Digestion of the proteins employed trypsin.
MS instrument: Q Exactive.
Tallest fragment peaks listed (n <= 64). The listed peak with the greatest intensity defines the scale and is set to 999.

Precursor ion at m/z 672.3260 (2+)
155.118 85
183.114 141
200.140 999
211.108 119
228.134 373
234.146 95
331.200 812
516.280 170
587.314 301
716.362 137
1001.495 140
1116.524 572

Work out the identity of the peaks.
234.146 (y2), 331.200 (y3), 516.280 (y5), 587.314 (y6), 716.362 (y7), 1001.495 (y10), 1116.524 (y11), 228.134 (b2), 211.108 (b2-NH3), 200.140 (a2)

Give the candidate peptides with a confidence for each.
NLDGDLEAGQPSK
Posterior probability: 99%